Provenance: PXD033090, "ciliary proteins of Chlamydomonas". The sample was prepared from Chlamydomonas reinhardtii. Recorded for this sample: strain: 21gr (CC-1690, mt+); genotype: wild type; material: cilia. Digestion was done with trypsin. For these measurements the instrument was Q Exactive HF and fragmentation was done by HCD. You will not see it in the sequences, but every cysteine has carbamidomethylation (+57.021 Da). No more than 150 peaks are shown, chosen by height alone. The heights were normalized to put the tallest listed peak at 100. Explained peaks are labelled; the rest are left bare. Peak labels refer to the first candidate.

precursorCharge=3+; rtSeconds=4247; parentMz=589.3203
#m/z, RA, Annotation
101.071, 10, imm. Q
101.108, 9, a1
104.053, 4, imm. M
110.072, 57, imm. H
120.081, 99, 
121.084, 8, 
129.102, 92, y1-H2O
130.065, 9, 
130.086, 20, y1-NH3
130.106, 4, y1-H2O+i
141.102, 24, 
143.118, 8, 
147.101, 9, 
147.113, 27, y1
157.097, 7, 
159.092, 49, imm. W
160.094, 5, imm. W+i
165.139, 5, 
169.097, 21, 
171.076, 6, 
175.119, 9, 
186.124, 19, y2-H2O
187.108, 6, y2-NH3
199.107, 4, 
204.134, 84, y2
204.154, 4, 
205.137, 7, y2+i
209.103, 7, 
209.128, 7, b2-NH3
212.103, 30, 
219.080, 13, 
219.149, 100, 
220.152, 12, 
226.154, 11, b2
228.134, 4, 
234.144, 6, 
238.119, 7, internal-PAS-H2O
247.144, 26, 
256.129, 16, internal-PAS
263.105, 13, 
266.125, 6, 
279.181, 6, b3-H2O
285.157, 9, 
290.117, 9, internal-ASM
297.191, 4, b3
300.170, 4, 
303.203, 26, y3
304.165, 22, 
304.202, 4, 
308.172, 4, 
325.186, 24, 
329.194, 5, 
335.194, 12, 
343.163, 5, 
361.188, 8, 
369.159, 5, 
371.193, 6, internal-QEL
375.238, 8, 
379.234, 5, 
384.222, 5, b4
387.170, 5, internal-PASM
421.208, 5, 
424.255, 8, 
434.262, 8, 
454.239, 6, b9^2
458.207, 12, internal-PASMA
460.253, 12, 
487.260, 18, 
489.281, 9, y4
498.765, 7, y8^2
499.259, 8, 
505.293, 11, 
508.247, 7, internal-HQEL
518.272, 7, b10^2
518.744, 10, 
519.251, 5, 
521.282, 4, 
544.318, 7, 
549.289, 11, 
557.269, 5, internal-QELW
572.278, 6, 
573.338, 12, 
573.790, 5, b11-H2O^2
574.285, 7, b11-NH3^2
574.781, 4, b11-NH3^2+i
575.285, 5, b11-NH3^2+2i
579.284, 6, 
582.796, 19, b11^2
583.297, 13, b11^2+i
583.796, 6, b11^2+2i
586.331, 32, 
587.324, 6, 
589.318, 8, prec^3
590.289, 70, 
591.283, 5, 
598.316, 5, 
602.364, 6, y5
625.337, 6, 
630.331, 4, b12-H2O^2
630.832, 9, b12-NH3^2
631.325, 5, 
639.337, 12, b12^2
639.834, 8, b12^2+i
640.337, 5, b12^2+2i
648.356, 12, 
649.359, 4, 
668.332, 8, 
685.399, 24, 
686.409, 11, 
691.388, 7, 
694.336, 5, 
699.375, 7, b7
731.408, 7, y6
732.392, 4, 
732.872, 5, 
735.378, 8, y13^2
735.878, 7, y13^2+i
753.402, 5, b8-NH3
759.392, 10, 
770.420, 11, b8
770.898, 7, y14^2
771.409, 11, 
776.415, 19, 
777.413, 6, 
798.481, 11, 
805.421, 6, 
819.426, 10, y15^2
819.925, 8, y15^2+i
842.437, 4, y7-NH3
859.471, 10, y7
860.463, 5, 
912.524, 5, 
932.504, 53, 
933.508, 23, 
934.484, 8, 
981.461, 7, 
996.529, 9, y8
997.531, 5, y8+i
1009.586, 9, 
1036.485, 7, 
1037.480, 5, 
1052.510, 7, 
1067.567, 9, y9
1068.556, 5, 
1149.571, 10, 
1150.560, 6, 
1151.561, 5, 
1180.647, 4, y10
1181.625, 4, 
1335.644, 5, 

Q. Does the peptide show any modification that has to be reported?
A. Negative.

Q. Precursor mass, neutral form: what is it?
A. (m/z − 1.00728) × 3 = 1764.939 Da.

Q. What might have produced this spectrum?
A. KPASMALAHQELWVGK
Certainty: 99%
Likely co-fragmented peptide: FVGVQVDVTSK (2+), giving y2 234.144, b2 247.144, b3 304.165, y3 335.194, y4 434.262, y5 549.289, y6 648.356, y7 776.415, y9 932.504